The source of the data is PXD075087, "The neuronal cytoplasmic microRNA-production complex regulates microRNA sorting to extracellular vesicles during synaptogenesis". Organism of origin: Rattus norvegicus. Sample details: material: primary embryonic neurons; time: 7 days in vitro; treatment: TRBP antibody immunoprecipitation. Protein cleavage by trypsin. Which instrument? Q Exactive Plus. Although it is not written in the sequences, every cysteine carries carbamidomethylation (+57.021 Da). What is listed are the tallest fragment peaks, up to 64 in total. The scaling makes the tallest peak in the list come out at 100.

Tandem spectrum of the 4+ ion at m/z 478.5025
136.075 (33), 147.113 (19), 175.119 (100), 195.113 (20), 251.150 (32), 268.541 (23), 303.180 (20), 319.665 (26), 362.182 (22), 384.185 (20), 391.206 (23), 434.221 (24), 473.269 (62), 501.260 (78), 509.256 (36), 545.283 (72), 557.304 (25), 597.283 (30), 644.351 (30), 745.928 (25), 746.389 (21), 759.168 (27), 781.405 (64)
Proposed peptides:
  RCLAHELHLHVQQNR - secure, 99%
Mods: only the fixed ones
Calculated monoisotopic mass: 1909.9806 Da
Matched intensity: 65%
Protein: SET binding factor 1 (Sbf1, M0RAP5)
Precursor neutral mass: 1909.981 Da
Residues the ladder does not order: R1-A4, L7-H8, Q12-N14
Assignments: y1 = 175.119; internal LH = 251.150; b5²⁺ = 319.665; b6²⁺ = 384.185; y6²⁺ = 391.206; a4 = 473.269; b4 = 501.260; b8²⁺ = 509.256; y4 = 545.283; y5 = 644.351; y6 = 781.405